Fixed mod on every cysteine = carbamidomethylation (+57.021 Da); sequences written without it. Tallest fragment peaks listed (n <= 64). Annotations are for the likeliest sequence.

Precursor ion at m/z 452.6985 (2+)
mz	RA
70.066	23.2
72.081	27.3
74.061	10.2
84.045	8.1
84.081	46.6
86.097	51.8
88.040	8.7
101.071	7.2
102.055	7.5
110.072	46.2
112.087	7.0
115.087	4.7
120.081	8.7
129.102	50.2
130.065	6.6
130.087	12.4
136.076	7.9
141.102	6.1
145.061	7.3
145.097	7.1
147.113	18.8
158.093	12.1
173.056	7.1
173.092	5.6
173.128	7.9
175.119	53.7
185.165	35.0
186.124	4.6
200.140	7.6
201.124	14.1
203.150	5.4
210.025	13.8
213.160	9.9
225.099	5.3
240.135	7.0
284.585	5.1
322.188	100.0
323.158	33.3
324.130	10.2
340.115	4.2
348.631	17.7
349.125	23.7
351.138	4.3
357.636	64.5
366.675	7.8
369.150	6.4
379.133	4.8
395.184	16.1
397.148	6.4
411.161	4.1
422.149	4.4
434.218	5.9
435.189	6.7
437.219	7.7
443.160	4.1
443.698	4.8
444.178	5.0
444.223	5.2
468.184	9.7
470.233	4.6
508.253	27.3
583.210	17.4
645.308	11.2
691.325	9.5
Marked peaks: 322.188 is y2, 175.119 is y1, 110.072 is immonium H, 323.158 is y5++, 508.253 is y4, 583.210 is b6, 395.184 is y7++, 158.093 is y1-NH3, 645.308 is y5, 324.130 is int HAD, 468.184 is b5, 120.081 is immonium F, 88.040 is a1, 366.675 is y6++, 437.219 is y3, 145.061 is a2, 173.056 is b2, 112.087 is immonium R-NH3, 397.148 is b4, 369.150 is a4, 379.133 is b4-H2O, 443.698 is precursor-H2O++, 411.161 is int SHAD
Call: DGSHADFR - very high, 99%
Formula: C37H53N13O14 | Monoisotopic mass: 903.3835 Da | Precursor mass error: -1.2 ppm | Intensity explained: 42% | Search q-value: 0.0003 | Protein match: RNA-binding protein 6 (RBM6, P78332) | Protein positions: 189-196 | Species: Homo sapiens | Residues the ladder does not order: none

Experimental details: Species of origin: Homo sapiens. Sample conditions: material: cells; extract: anti-Flag immunoprecipitation. Protease used: trypsin. Fragmentation was carried out by HCD, with Q Exactive HF as the instrument.